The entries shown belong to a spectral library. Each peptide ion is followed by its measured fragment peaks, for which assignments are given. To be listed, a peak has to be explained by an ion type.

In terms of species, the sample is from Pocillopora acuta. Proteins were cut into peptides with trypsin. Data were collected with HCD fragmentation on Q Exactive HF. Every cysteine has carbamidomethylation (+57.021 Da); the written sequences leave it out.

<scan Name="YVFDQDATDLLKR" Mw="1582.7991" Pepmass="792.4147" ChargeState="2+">
<mzs>120.081 136.076 158.093 175.119 235.144 263.140 303.213 529.383 661.345 745.469 816.505 931.525 1055.445 1056.448 1059.588 1174.612 1321.674</mzs>
<intensities>79 100 9 50 50 28 10 10 19 10 16 18 10 12 14 19 24</intensities>
<ion>"imm(F)" "imm(Y)" "y1-NH3" "y1" "a2" "b2" "y2" "y4" "y11²⁺" "y6" "y7" "y8" "b9" "b9+i" "y9" "y10" "y11"</ion>
</scan>
Confidence: probable, 90%

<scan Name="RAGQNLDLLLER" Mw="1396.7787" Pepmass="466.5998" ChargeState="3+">
<mzs>101.071 102.055 175.119 304.161 413.226 417.246 499.274 509.254 527.268 530.330 643.417 738.350 755.378 758.441 868.465</mzs>
<intensities>20 25 74 19 32 61 14 15 100 51 41 16 56 64 13</intensities>
<ion>"imm(Q)" "imm(E)" "y1" "y2" "b4" "y3" "a5" "b5-H2O" "b5" "y4" "y5" "b7-NH3" "b7" "y6" "b8"</ion>
</scan>
Confidence: confident, 99%